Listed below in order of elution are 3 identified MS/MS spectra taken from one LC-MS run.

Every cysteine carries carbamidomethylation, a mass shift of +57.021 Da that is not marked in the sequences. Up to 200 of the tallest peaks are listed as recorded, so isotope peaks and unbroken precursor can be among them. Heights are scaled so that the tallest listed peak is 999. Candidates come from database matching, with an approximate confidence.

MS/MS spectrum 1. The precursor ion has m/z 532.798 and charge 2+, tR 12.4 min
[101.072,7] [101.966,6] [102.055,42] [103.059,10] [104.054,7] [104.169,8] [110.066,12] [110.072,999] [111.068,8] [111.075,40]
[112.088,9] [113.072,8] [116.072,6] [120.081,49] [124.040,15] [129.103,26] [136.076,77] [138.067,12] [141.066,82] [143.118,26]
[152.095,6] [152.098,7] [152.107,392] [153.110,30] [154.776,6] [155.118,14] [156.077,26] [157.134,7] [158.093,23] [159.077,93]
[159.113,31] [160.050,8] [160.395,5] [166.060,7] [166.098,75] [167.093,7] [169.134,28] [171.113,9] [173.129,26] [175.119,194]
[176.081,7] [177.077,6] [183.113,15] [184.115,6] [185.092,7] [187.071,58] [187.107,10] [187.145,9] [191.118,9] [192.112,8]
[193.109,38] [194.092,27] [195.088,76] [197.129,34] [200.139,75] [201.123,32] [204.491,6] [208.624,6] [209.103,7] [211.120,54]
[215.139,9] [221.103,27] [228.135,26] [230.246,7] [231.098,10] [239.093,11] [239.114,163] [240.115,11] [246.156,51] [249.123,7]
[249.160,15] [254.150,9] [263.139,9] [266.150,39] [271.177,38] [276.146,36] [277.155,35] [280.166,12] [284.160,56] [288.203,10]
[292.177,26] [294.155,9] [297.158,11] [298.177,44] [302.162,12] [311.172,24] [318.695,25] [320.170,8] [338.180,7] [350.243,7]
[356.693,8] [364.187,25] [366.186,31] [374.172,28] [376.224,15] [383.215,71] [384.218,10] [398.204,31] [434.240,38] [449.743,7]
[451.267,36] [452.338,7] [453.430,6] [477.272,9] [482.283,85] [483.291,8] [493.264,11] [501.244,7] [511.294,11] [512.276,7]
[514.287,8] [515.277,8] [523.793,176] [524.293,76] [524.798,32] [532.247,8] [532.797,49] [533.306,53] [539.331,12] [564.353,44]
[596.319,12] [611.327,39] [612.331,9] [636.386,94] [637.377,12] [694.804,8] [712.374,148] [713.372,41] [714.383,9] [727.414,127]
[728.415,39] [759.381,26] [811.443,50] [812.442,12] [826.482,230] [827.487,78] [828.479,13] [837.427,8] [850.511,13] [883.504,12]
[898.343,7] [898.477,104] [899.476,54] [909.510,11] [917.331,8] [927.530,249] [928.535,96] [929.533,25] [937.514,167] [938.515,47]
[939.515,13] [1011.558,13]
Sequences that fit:
1. HTVYLYIR (confidence 99%)
Formula: C51H77N13O12
Calculated monoisotopic mass: 1063.5815 Da
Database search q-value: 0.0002
From protein: Uncharacterized protein YheO (yheO, P64624)
Order not shown by the fragments: none
What each peak is:
m/z 175.119: y_1
m/z 288.203: y_2
m/z 451.267: y_3
m/z 564.353: y_4
m/z 727.414: y_5
m/z 826.482: y_6
m/z 927.530: y_7
m/z 239.114: b_2
m/z 338.180: b_3
m/z 501.244: b_4
m/z 158.093: y_1-NH3
m/z 271.177: y_2-NH3
m/z 434.240: y_3-NH3
m/z 221.103: b_2-H2O
m/z 320.170: b_3-H2O
m/z 596.319: b_5-H2O
m/z 759.381: b_6-H2O
m/z 211.120: a_2
m/z 523.793: parent-H2O 2+
m/z 532.797: parent 2+
m/z 173.129: internal TV-CO
m/z 183.113: internal TV-H2O
m/z 201.123: internal TV
m/z 249.160: internal YL-CO
m/z 263.139: internal VY
m/z 277.155: internal YL
m/z 364.187: internal TVY
m/z 376.224: internal VYL
m/z 477.272: internal TVYL
m/z 110.072: immonium H
m/z 112.088: immonium R-NH3
m/z 136.076: immonium Y
m/z 111.075: immonium H isotope
m/z 240.115: b_2 isotope
m/z 524.293: parent-H2O 2+ isotope
m/z 524.798: parent-H2O 2+ 2nd isotope
m/z 728.415: y_5 isotope
m/z 827.487: y_6 isotope
m/z 928.535: y_7 isotope
m/z 929.533: y_7 2nd isotope

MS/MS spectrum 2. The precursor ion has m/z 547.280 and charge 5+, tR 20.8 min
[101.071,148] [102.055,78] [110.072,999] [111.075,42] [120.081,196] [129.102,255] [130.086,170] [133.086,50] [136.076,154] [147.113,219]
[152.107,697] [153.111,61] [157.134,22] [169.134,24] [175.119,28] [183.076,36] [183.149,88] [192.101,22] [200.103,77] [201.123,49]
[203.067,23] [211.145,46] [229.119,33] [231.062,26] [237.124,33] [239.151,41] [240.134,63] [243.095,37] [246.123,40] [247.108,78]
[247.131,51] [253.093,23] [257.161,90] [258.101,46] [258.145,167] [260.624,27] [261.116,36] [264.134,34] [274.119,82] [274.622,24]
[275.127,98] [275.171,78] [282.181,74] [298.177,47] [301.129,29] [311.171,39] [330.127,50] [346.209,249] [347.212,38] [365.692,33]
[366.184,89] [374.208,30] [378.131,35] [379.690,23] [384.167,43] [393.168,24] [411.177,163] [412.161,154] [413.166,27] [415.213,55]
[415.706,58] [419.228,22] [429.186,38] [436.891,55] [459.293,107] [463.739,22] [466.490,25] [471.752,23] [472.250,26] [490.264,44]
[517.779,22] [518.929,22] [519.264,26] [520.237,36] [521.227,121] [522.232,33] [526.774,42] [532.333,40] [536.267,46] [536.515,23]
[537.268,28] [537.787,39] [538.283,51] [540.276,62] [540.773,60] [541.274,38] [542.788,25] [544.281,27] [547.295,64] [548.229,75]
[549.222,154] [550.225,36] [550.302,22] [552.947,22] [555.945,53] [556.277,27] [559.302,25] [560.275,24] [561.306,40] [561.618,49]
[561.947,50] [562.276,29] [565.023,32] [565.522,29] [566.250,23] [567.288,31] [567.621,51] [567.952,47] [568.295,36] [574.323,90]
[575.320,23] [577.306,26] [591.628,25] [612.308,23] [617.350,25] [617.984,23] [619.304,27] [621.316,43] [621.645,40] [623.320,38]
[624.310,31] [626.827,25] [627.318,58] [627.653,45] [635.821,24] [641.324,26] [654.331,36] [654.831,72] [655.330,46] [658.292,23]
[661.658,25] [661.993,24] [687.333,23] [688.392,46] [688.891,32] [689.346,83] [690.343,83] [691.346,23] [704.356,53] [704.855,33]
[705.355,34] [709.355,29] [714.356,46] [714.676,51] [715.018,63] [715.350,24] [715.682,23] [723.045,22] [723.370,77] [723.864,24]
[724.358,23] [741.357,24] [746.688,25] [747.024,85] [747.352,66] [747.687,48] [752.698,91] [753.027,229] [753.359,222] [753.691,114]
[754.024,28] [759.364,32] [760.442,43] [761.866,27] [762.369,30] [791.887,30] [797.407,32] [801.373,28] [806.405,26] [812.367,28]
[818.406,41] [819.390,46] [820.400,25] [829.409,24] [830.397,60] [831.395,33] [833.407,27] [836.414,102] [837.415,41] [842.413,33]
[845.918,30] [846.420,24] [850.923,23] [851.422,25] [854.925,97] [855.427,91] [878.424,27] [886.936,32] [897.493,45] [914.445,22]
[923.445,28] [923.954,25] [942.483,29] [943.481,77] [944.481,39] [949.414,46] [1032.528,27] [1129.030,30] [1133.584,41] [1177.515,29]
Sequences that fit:
1. QYHHPLAIHLDHHTK(+68.03)FDDIAQK (confidence 99%)
Formula: C125H182N36O34
Calculated monoisotopic mass: 2731.3619 Da
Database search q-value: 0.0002
From protein: D-tagatose-1,6-bisphosphate aldolase subunit GatY (gatY, P0C8J6)
Order not shown by the fragments: Q1-H3, P5-A7
What each peak is:
m/z 147.113: y_1
m/z 275.171: y_2
m/z 346.209: y_3
m/z 459.293: y_4
m/z 574.323: y_5
m/z 689.346: y_6
m/z 836.414: y_7
m/z 1032.528: y_8
m/z 1133.584: y_9
m/z 567.288: y_9 2+
m/z 635.821: y_10 2+
m/z 704.356: y_11 2+
m/z 761.866: y_12 2+
m/z 818.406: y_13 2+
m/z 886.936: y_14 2+
m/z 591.628: y_14 3+
m/z 943.481: y_15 2+
m/z 723.045: y_18 3+
m/z 429.186: b_3
m/z 566.250: b_4
m/z 850.923: b_14 2+
m/z 567.621: b_14 3+
m/z 129.102: y_1-H2O
m/z 130.086: y_1-NH3
m/z 257.161: y_2-H2O
m/z 258.145: y_2-NH3
m/z 819.390: y_7-NH3
m/z 626.827: y_10-H2O 2+
m/z 627.318: y_10-NH3 2+
m/z 878.424: y_14-NH3 2+
m/z 274.119: b_2-H2O
m/z 411.177: b_3-H2O
m/z 412.161: b_3-NH3
m/z 549.222: b_4-NH3
m/z 759.364: b_6-NH3
m/z 379.690: b_6-H2O 2+
m/z 829.409: b_7-H2O
m/z 830.397: b_7-NH3
m/z 415.213: b_7-H2O 2+
m/z 415.706: b_7-NH3 2+
m/z 942.483: b_8-H2O
m/z 471.752: b_8-H2O 2+
m/z 472.250: b_8-NH3 2+
m/z 540.276: b_9-H2O 2+
m/z 654.331: b_11-H2O 2+
m/z 654.831: b_11-NH3 2+
m/z 791.887: b_13-NH3 2+
m/z 842.413: b_14-NH3 2+
m/z 1129.030: b_18-NH3 2+
m/z 101.071: a_1
m/z 264.134: a_2
m/z 183.149: internal PL-CO
m/z 200.103: internal AQ
m/z 201.123: internal LD-CO
m/z 203.067: internal DD-CO
m/z 211.145: internal PL
m/z 229.119: internal LD
m/z 231.062: internal DD
m/z 247.131: internal HH-CO
m/z 253.093: internal DH
m/z 275.127: internal HH
m/z 282.181: internal PLA
m/z 298.177: internal TK(+68.03)
m/z 301.129: internal YH
m/z 378.131: internal FDD
m/z 560.275: internal TK(+68.03)FD
m/z 110.072: immonium H
m/z 120.081: immonium F
m/z 136.076: immonium Y
m/z 111.075: immonium H isotope
m/z 347.212: y_3 isotope
m/z 413.166: b_3-NH3 isotope
m/z 540.773: b_9-H2O 2+ isotope
m/z 541.274: b_9-H2O 2+ 2nd isotope
m/z 550.225: b_4-NH3 isotope
m/z 567.952: b_14 3+ isotope
m/z 655.330: b_11-NH3 2+ isotope
m/z 704.855: y_11 2+ isotope
m/z 705.355: y_11 2+ 2nd isotope
m/z 762.369: y_12 2+ isotope
m/z 820.400: y_7-NH3 isotope
m/z 831.395: b_7-NH3 isotope
m/z 837.415: y_7 isotope
m/z 851.422: b_14 2+ isotope

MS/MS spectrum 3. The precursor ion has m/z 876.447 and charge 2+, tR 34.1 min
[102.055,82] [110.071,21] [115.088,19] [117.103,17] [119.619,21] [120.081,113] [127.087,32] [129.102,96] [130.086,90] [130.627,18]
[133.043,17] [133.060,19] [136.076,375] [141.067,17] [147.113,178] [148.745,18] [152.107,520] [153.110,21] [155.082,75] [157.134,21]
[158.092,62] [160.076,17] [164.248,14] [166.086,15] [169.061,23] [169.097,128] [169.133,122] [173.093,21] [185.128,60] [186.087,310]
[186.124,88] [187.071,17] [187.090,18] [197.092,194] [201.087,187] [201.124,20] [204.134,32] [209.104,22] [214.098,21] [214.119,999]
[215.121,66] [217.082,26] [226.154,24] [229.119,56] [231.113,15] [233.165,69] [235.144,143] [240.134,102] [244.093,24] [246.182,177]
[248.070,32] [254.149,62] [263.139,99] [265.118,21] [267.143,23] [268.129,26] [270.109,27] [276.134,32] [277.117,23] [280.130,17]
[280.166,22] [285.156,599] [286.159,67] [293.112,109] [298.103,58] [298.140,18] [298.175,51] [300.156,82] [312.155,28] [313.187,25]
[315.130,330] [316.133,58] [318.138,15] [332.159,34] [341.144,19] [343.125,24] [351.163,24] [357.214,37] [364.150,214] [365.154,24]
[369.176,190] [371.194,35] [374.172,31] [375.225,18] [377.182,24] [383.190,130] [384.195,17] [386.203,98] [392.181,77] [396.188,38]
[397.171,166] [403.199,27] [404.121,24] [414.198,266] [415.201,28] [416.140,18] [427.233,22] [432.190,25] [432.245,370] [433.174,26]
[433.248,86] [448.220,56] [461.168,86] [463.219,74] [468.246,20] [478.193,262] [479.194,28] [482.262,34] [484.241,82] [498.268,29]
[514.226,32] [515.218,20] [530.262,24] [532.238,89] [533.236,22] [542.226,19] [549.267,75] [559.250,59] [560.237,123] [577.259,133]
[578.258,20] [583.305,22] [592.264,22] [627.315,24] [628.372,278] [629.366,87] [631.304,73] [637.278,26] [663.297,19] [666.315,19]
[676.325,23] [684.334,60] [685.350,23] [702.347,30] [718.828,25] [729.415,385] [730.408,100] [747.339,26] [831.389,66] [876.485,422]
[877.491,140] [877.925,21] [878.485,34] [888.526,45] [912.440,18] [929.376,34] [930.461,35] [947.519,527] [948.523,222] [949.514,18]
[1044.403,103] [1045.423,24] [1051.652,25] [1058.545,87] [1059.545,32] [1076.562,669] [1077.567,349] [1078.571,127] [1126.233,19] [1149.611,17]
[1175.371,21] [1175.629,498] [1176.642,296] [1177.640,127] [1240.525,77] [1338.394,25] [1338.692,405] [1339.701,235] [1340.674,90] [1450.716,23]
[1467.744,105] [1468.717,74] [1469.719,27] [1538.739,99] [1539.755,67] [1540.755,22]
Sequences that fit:
1. VNAEYVEAFTK(+68.03)GEVK (confidence 99%)
Formula: C80H122N18O26
Calculated monoisotopic mass: 1750.8778 Da
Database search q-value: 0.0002
From protein: ATP synthase subunit alpha (atpA, P0ABB2)
Order not shown by the fragments: V1-N2, A8-F9
What each peak is:
m/z 147.113: y_1
m/z 246.182: y_2
m/z 375.225: y_3
m/z 432.245: y_4
m/z 628.372: y_5
m/z 729.415: y_6
m/z 947.519: y_8
m/z 1076.562: y_9
m/z 1175.629: y_10
m/z 1338.692: y_11
m/z 1467.744: y_12
m/z 214.119: b_2
m/z 285.156: b_3
m/z 414.198: b_4
m/z 577.259: b_5
m/z 676.325: b_6
m/z 129.102: y_1-H2O
m/z 130.086: y_1-NH3
m/z 357.214: y_3-H2O
m/z 1058.545: y_9-H2O
m/z 1450.716: y_12-NH3
m/z 197.092: b_2-NH3
m/z 267.143: b_3-H2O
m/z 268.129: b_3-NH3
m/z 396.188: b_4-H2O
m/z 397.171: b_4-NH3
m/z 559.250: b_5-H2O
m/z 560.237: b_5-NH3
m/z 186.124: a_2
m/z 386.203: a_4
m/z 549.267: a_5
m/z 158.092: internal NA-CO
m/z 169.061: internal GE-H2O
m/z 173.093: internal AE-CO
m/z 186.087: internal NA
m/z 187.071: internal GE
m/z 201.087: internal AE
m/z 201.124: internal VE-CO
m/z 226.154: internal K(+68.03)G-CO
m/z 229.119: internal VE
m/z 235.144: internal YV-CO
m/z 254.149: internal K(+68.03)G
m/z 263.139: internal YV
m/z 265.118: internal EY-CO
m/z 280.166: internal TK(+68.03)-H2O
m/z 293.112: internal EY
m/z 298.175: internal TK(+68.03)
m/z 300.156: internal VEA
m/z 315.130: internal NAE
m/z 364.150: internal AEY
m/z 374.172: internal EYV-H2O
m/z 383.190: internal K(+68.03)GE
m/z 392.181: internal EYV
m/z 463.219: internal AEYV
m/z 478.193: internal NAEY
m/z 482.262: internal K(+68.03)GEV
m/z 484.241: internal TK(+68.03)GE
m/z 102.055: immonium E
m/z 120.081: immonium F
m/z 136.076: immonium Y
m/z 187.090: internal NA isotope
m/z 215.121: b_2 isotope
m/z 286.159: b_3 isotope
m/z 316.133: internal NAE isotope
m/z 365.154: internal AEY isotope
m/z 384.195: internal K(+68.03)GE isotope
m/z 415.201: b_4 isotope
m/z 433.248: y_4 isotope
m/z 479.194: internal NAEY isotope
m/z 578.258: b_5 isotope
m/z 948.523: y_8 isotope
m/z 1059.545: y_9-H2O isotope
m/z 1077.567: y_9 isotope
m/z 1078.571: y_9 2nd isotope
m/z 1176.642: y_10 isotope
m/z 1177.640: y_10 2nd isotope
m/z 1339.701: y_11 isotope

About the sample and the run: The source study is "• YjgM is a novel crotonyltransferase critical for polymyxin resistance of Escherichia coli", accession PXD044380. The analysed material came from Escherichia coli. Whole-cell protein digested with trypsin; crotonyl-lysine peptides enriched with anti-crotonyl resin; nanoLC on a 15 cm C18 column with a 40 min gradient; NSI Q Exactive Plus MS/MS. Sample details: material: whole-cell protein; genotype: wild type; extract: crotonyl-lysine peptide enrichment. The enzyme used for digestion was trypsin. Tandem mass spectra were obtained by HCD.